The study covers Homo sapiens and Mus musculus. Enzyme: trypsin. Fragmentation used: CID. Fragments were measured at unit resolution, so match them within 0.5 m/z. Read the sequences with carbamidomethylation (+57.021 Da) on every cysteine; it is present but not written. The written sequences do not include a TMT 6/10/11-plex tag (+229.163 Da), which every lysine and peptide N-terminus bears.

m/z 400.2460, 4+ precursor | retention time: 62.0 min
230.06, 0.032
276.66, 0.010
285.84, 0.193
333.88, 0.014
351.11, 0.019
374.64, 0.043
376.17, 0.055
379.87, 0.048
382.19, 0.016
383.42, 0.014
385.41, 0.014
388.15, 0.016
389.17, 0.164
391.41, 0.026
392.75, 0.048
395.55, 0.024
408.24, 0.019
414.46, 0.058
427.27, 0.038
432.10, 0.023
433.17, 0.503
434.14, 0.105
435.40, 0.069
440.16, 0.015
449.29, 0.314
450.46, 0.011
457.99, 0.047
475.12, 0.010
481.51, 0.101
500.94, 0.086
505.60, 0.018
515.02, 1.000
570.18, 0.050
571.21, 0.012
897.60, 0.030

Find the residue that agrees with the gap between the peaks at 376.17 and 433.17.
The difference is 57.00, which corresponds to glycine (G), residue mass 57.02.

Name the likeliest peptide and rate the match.
1. RPSLTIMHGK (secure, 99%)

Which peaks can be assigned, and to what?
b3^2 or y3^2 285.84, y1 376.17, b8^3 389.17, b5^2 392.75, y2 433.17, y2 13C 434.14, b6^2 449.29, y7^2 or b7^2 515.02, b6 897.60